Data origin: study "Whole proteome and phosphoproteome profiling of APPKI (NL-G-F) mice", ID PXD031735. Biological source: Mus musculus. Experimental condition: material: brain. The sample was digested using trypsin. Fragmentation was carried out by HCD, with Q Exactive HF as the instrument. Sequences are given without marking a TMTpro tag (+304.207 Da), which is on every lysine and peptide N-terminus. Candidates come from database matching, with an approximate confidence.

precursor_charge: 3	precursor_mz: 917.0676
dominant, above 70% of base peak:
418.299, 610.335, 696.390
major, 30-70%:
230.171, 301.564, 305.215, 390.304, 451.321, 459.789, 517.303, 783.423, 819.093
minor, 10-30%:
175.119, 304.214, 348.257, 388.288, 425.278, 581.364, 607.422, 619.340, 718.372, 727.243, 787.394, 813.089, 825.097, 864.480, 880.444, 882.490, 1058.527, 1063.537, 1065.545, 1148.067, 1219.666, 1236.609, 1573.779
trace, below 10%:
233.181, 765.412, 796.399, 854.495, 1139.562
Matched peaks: b3 = 696.390; y8-H3PO4²⁺ = 610.335; b1 = 418.299; y1 = 451.321; intact tag = 305.215; y5-H3PO4²⁺ = 459.789; a1 = 390.304; b4 = 783.423; y6-H3PO4²⁺ = 517.303; y2²⁺ = 304.214; b5 = 882.490; b2 = 581.364; y8-H3PO4 = 1219.666; y2 = 607.422; y4²⁺ = 425.278; b5-H2O = 864.480; y10-H3PO4²⁺ = 718.372; b4-H2O = 765.412; a5 = 854.495
Possible peptides: {"LYDSVS[Phospho]S[Phospho]TDGEDS[Phospho]LERK": 0.90, "LYDSVSS[Phospho]T[Phospho]DGEDS[Phospho]LERK": 0.05}
Elemental formula: C94[13C]14H178N23[15N]4O49P3
Matched intensity: 62%
Protein: Neurabin-1 (Ppp1r9a, H3BJD6)
Location: 904-920
Organism: Mus musculus
Residues whose order the peaks leave open: S6-S13, L14-E15